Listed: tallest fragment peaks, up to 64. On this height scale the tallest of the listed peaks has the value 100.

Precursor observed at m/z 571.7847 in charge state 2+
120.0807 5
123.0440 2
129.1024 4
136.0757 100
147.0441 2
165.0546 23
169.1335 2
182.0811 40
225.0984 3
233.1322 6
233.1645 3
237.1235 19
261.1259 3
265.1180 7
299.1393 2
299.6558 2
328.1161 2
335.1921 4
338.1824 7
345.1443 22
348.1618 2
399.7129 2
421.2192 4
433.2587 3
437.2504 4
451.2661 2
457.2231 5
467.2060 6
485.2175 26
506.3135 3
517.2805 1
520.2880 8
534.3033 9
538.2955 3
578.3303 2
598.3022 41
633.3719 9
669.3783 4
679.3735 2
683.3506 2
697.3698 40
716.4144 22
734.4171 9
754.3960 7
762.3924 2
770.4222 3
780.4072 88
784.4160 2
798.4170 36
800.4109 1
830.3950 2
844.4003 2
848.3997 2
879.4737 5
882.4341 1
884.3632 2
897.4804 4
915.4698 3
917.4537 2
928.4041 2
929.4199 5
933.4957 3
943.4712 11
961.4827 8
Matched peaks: 182.08 [y1] | 345.14 [y2] | 882.43 [y7] | 261.13 [b2] | 348.16 [b3] | 485.22 [b4] | 598.30 [b5] | 299.66 [b5^2] | 697.37 [b6] | 798.42 [b7] | 399.71 [b7^2] | 961.48 [b8] | 421.22 [b4-64] | 467.21 [b4-18] | 534.30 [b5-64] | 633.37 [b6-64] | 734.42 [b7-64] | 780.41 [b7-18] | 897.48 [b8-64] | 943.47 [b8-18] | 233.13 [a2] | 457.22 [a4] | 669.38 [a6] | 770.42 [a7] | 225.10 [internal-SH] | 237.12 [internal-TY-28] | 265.12 [internal-TY] | 338.18 [internal-ISH] | 437.25 [internal-SHIV] | 451.27 [internal-ISHI] | 136.08 [Y immonium]
Putative peptide: M(ox)ISHIVTYY
Estimated confidence: 99%
PTMs: oxidation on M1; Calculated monoisotopic mass: 1141.5478 Da; Explained intensity: 79%; Bond coverage: 7 of 8; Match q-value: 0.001; Protein's organism: Homo sapiens; Precursor neutral mass: 1141.555 Da; Residues the ladder does not order: M1-I2

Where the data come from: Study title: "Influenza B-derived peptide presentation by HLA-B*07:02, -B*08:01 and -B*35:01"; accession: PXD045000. Organism(s): Homo sapiens. The sample: strain: C1R.B*35:01; material: B-lymphoblastoid cells; genotype: transfected with HLA-B*35:01; treatment: uninfected; extract: HLA class I peptides immunopurified with W6/32 antibody; fraction: pool 9. The experiment did not involve protease digestion of the sample. The experiment used Q Exactive as its mass spectrometer.